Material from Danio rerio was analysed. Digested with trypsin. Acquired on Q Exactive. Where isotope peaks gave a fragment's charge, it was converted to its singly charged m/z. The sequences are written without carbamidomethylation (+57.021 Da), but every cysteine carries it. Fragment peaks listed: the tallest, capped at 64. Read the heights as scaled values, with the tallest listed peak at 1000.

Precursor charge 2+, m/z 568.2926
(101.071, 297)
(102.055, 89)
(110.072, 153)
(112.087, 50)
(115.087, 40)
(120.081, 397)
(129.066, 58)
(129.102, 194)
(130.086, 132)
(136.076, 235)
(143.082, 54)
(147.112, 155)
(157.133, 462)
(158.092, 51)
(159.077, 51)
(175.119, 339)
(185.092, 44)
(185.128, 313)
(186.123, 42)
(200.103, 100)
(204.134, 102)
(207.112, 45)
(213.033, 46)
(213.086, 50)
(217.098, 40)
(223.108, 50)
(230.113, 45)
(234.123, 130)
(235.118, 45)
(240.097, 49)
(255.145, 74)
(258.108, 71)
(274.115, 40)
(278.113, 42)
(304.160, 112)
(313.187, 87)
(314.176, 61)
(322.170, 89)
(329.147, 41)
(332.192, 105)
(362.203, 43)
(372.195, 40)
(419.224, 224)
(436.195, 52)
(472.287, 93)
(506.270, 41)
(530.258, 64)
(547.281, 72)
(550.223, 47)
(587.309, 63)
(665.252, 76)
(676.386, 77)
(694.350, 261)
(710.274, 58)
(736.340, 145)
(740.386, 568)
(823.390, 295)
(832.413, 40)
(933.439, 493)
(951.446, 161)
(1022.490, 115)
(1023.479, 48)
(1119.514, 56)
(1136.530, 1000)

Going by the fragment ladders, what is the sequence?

The 2+ precursor ion, m/z 568.2926, has neutral mass 1134.571 Da.

Stepping through the y ions from the C-terminus, beginning from water plus a proton (19.018):
y1 147.112: +128.094 = K
y2 204.134: +57.022 = G
y? 332.192: +128.058 = a gap that fits Q, or A + G (order open)
y? 419.224: +87.032 = S
y? 547.281: +128.057 = Q
y? 694.350: +147.069 = F
y? 823.390: +129.040 = E
y? 951.446: +128.056 = Q
y? 1022.490: +71.044 = A
Final y -> MH+: 113.09 = L/I

b series, N-terminal residue first, counted from a proton (1.007):
b2 185.128: +184.121 = a gap that fits A + L/I (order open)
b3 313.187: +128.059 = Q

These steps get as far as LAQEFQS[128.058 Da]GK, leaving the gaps open. Mass does not tell L from I, so L stands for either.

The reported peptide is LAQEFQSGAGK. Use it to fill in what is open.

128.058 Da is GA, whose residues add up to 128.059.
Calculated mass 1134.567 Da; observed 1134.571 Da.

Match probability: 0.99
Marked peaks: 933.439 [y9-H2O] | 157.133 [a2] | 120.081 [imm. F] | 185.128 [b2] | 101.071 [imm. Q] | 823.390 [y8] | 694.350 [y7] | 419.224 [y5] | 129.102 [y1-H2O] | 951.446 [y9] | 147.112 [y1] | 130.086 [y1-NH3] | 1022.490 [y10] | 332.192 [y4] | 204.134 [y2] | 102.055 [imm. E] | 313.187 [b3] | 547.281 [y6] | 530.258 [y6-NH3] | 186.123 [y2-H2O] | 329.147 [int(AQE)]